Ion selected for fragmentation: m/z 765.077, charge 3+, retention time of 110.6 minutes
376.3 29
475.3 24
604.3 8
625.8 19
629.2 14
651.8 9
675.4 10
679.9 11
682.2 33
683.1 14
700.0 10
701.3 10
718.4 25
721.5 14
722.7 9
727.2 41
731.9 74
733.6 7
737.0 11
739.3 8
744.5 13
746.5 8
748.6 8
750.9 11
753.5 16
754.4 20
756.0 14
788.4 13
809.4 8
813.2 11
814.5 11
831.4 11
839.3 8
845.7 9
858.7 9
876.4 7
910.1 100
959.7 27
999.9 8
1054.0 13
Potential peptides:
1. [+229.1629]-EEM[+15.9949]LQMQDIVLNEVK[+229.1629] 0.99
Backbone bonds with an ion: 9 of 14
Protein match: DNA polymerase beta (POLB, P06746)
Species: Homo sapiens
Order not shown by the fragments: E1-L4, M6-D8
Fragment annotation:
- y1, 376.3
- y2, 475.3
- y3, 604.3
- y4, 718.4
- y5, 831.4
- b4, 748.6
- b5, 876.4
- b8^2, 625.8
- b9^2, 682.2
- b10^2, 731.9
- b11^2, 788.4
- b12^2, 845.7
- b13^2, 910.1
- y5-NH3, 814.5
- b14^2 or y14-NH3^2, 959.7

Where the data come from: The sample was prepared from Homo sapiens. Recorded for this sample: fraction: 17. Proteins were digested with trypsin. The instrument in this experiment was Orbitrap Fusion Lumos; ions were fragmented by CID. MS2 resolution: low (0.5 m/z tolerance).